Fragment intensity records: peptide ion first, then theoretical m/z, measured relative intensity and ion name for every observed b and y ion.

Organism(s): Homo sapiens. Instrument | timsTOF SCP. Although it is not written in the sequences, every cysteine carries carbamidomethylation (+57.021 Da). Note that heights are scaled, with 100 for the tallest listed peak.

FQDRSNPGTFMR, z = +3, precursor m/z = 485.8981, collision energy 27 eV
pico 227.118 intens. 48 "y3²⁺"
pico 276.134 intens. 7 "b2"
pico 306.152 intens. 6 "y5²⁺"
pico 306.159 intens. 59 "y2"
pico 354.679 intens. 41 "y6²⁺"
pico 374.672 intens. 30 "b6²⁺"
pico 453.228 intens. 45 "y3"
pico 533.267 intens. 43 "y9²⁺"
pico 547.262 intens. 54 "b4"
pico 554.276 intens. 51 "y4"
pico 590.780 intens. 100 "y10²⁺"
pico 611.297 intens. 21 "y5"
pico 634.294 intens. 12 "b5"
pico 654.809 intens. 31 "y11²⁺"
pico 708.350 intens. 24 "y6"
pico 748.337 intens. 16 "b6"
pico 822.393 intens. 11 "y7"
pico 909.425 intens. 12 "y8"
pico 1150.528 intens. 5 "b10"

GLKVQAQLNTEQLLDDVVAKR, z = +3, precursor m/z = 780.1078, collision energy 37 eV
pico 299.208 intens. 56 "b3"
pico 303.214 intens. 23 "y2"
pico 344.211 intens. 65 "y6²⁺"
pico 363.219 intens. 48 "b7²⁺"
pico 374.251 intens. 44 "y3"
pico 398.276 intens. 63 "b4"
pico 401.725 intens. 44 "y7²⁺"
pico 419.761 intens. 48 "b8²⁺"
pico 458.267 intens. 73 "y8²⁺"
pico 473.319 intens. 82 "y4"
pico 476.782 intens. 62 "b9²⁺"
pico 514.809 intens. 70 "y9²⁺"
pico 526.335 intens. 78 "b5"
pico 527.306 intens. 47 "b10²⁺"
pico 572.388 intens. 32 "y5"
pico 578.838 intens. 42 "y10²⁺"
pico 591.828 intens. 46 "b11²⁺"
pico 597.372 intens. 50 "b6"
pico 643.359 intens. 100 "y11²⁺"
pico 655.857 intens. 72 "b12²⁺"
pico 687.415 intens. 27 "y6"
pico 693.883 intens. 30 "y12²⁺"
pico 712.399 intens. 54 "b13²⁺"
pico 725.430 intens. 86 "b7"
pico 750.904 intens. 54 "y13²⁺"
pico 802.442 intens. 58 "y7"
pico 807.446 intens. 53 "y14²⁺"
pico 826.454 intens. 39 "b15²⁺"
pico 838.515 intens. 46 "b8"
pico 871.476 intens. 49 "y15²⁺"
pico 906.994 intens. 33 "y16²⁺"
pico 915.526 intens. 94 "y8"
pico 933.502 intens. 39 "b17²⁺"
pico 952.557 intens. 27 "b9"
pico 971.024 intens. 49 "y17²⁺"
pico 1020.558 intens. 30 "y18²⁺"
pico 1028.610 intens. 37 "y9"
pico 1053.605 intens. 34 "b10"
pico 1084.605 intens. 53 "y19²⁺"
pico 1156.668 intens. 28 "y10"
pico 1182.648 intens. 15 "b11"
pico 1310.706 intens. 40 "b12"

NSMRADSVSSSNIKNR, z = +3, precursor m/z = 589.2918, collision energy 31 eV
pico 265.674 intens. 26 "y4²⁺"
pico 289.162 intens. 36 "y2"
pico 322.696 intens. 33 "y5²⁺"
pico 333.123 intens. 14 "b3"
pico 338.148 intens. 3 "b6²⁺"
pico 366.212 intens. 8 "y6²⁺"
pico 381.664 intens. 7 "b7²⁺"
pico 409.728 intens. 46 "y7²⁺"
pico 417.257 intens. 100 "y3"
pico 431.198 intens. 29 "b8²⁺"
pico 453.244 intens. 38 "y8²⁺"
pico 474.714 intens. 18 "b9²⁺"
pico 489.224 intens. 25 "b4"
pico 502.778 intens. 8 "y9²⁺"
pico 530.341 intens. 47 "y4"
pico 560.261 intens. 17 "b5"
pico 639.326 intens. 21 "y12²⁺"
pico 644.384 intens. 34 "y5"
pico 675.288 intens. 7 "b6"
pico 675.309 intens. 13 "b13²⁺"
pico 731.416 intens. 24 "y6"
pico 762.320 intens. 22 "b7"
pico 796.378 intens. 20 "b15²⁺"
pico 818.448 intens. 45 "y7"
pico 826.413 intens. 21 "y15²⁺"
pico 861.388 intens. 19 "b8"
pico 905.480 intens. 35 "y8"
pico 948.420 intens. 8 "b9"
pico 1035.452 intens. 15 "b10"
pico 1206.607 intens. 11 "y11"

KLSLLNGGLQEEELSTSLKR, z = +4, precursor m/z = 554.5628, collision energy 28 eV
pico 329.218 intens. 21 "b3"
pico 402.751 intens. 69 "y7²⁺"
pico 416.298 intens. 38 "y3"
pico 442.302 intens. 33 "b4"
pico 467.272 intens. 31 "y8²⁺"
pico 512.811 intens. 7 "b10²⁺"
pico 555.386 intens. 61 "b5"
pico 596.314 intens. 100 "y10²⁺"
pico 604.378 intens. 38 "y5"
pico 660.344 intens. 40 "y11²⁺"
pico 691.410 intens. 31 "y6"
pico 783.472 intens. 40 "b8"
pico 804.494 intens. 28 "y7"

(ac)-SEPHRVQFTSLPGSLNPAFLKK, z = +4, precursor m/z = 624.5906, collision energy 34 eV
pico 275.208 intens. 38 "y2"
pico 352.229 intens. 41 "y6²⁺"
pico 356.145 intens. 35 "b3"
pico 388.292 intens. 55 "y3"
pico 438.720 intens. 47 "b7²⁺"
pico 493.204 intens. 41 "b4"
pico 512.254 intens. 39 "b8²⁺"
pico 535.360 intens. 53 "y4"
pico 586.345 intens. 100 "y11²⁺"
pico 606.294 intens. 94 "b10²⁺"
pico 606.397 intens. 15 "y5"
pico 642.887 intens. 31 "y12²⁺"
pico 649.305 intens. 34 "b5"
pico 662.836 intens. 31 "b11²⁺"
pico 703.450 intens. 83 "y6"
pico 711.362 intens. 8 "b12²⁺"
pico 739.873 intens. 34 "b13²⁺"
pico 748.374 intens. 42 "b6"
pico 783.389 intens. 24 "b14²⁺"
pico 817.493 intens. 43 "y7"
pico 876.432 intens. 13 "b7"
pico 1074.631 intens. 32 "y10"
pico 1124.548 intens. 19 "b9"

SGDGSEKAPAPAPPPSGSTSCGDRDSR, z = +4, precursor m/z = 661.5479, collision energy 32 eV
pico 262.151 intens. 28 "y2"
pico 353.167 intens. 68 "y6²⁺"
pico 499.233 intens. 43 "b11²⁺"
pico 533.184 intens. 47 "b6"
pico 533.279 intens. 67 "y4"
pico 599.249 intens. 69 "y11²⁺"
pico 642.765 intens. 68 "y12²⁺"
pico 661.279 intens. 52 "b7"
pico 691.292 intens. 100 "y13²⁺"
pico 732.316 intens. 60 "b8"
pico 739.818 intens. 66 "y14²⁺"
pico 788.344 intens. 68 "y15²⁺"
pico 823.863 intens. 56 "y16²⁺"
pico 829.369 intens. 36 "b9"
pico 900.406 intens. 31 "b10"
pico 956.434 intens. 47 "y19²⁺"
pico 1068.496 intens. 34 "b12"

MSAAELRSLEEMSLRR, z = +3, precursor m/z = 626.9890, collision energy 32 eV
pico 290.117 intens. 23 "b3"
pico 331.692 intens. 96 "y5²⁺"
pico 361.154 intens. 44 "b4"
pico 396.213 intens. 100 "y6²⁺"
pico 444.304 intens. 69 "y3"
pico 460.735 intens. 47 "y7²⁺"
pico 490.197 intens. 65 "b5"
pico 517.277 intens. 85 "y8²⁺"
pico 531.336 intens. 39 "y4"
pico 560.793 intens. 85 "y9²⁺"
pico 638.843 intens. 70 "y10²⁺"
pico 662.377 intens. 24 "y5"
pico 695.385 intens. 60 "y11²⁺"
pico 759.906 intens. 70 "y12²⁺"
pico 791.419 intens. 20 "y6"
pico 795.425 intens. 82 "y13²⁺"
pico 830.944 intens. 72 "y14²⁺"
pico 846.414 intens. 9 "b8"
pico 874.460 intens. 100 "y15²⁺"
pico 1033.546 intens. 47 "y8"
pico 1088.541 intens. 20 "b10"
pico 1217.583 intens. 24 "b11"

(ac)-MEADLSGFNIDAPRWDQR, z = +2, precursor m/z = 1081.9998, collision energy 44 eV
pico 303.101 intens. 25 "b2"
pico 303.178 intens. 49 "y2"
pico 418.204 intens. 16 "y3"
pico 602.249 intens. 23 "b5"
pico 604.284 intens. 40 "y4"
pico 689.281 intens. 21 "b6"
pico 928.475 intens. 100 "y7"

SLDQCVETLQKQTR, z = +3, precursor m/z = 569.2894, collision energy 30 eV
pico 532.320 intens. 20 "y4"
pico 604.240 intens. 40 "b5"
pico 631.830 intens. 67 "y10²⁺"
pico 660.379 intens. 59 "y5"
pico 753.372 intens. 100 "y12²⁺"
pico 773.463 intens. 7 "y6"
pico 874.510 intens. 24 "y7"
pico 1003.553 intens. 29 "y8"
pico 1102.621 intens. 7 "y9"

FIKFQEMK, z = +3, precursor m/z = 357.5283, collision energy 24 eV
pico 278.153 intens. 41 "y2"
pico 389.255 intens. 46 "b3"
pico 405.713 intens. 27 "y6²⁺"
pico 407.196 intens. 100 "y3"
pico 535.254 intens. 42 "y4"
pico 682.323 intens. 33 "y5"